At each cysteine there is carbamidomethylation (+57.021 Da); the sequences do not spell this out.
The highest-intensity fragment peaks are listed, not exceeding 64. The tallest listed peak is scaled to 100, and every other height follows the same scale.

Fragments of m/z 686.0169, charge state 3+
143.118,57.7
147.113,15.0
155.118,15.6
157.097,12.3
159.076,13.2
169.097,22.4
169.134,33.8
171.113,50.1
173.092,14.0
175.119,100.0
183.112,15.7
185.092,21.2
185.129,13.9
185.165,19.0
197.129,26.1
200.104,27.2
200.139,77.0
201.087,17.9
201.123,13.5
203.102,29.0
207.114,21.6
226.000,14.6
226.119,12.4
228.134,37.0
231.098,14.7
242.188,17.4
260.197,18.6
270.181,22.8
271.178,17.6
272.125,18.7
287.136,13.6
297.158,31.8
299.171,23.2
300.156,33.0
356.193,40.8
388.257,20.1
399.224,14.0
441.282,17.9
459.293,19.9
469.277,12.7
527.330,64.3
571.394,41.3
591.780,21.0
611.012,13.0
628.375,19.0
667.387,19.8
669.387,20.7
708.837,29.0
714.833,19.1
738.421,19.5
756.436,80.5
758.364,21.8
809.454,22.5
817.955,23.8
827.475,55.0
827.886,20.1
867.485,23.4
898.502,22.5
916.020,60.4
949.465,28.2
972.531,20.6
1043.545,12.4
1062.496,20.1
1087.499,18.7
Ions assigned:
- 175.12: y1
- 527.33: y5
- 628.38: y6
- 756.44: y8
- 827.48: y9
- 898.50: y10
- 171.11: b2
- 270.18: b3
- 758.36: b9
- 1087.50: b12
- 667.39: y7-H2O
- 738.42: y8-H2O
- 143.12: a2
- 242.19: a3
- 200.10: int. AAG
- 272.13: int. VGD
- 287.14: int. GGTA
Best candidate: GLVGDTGGTAEEAAAAGTPALAR
ID confidence: 0.90
Could also be: none found
Modified residues: none
Molecular formula: C85H142N26O33
Share of listed intensity explained: 37%
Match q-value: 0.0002
Precursor neutral mass: 2055.029 Da
Order taken from the database: G1-L2, G4-T9, A10-E12, A16-G17, P19-A22

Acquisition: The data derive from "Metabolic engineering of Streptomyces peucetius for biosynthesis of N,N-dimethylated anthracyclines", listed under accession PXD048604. The sample originates from Streptomyces peucetius subsp. caesius. enzyme=trypsin. Note that the data were acquired on Q Exactive HF with HCD fragmentation.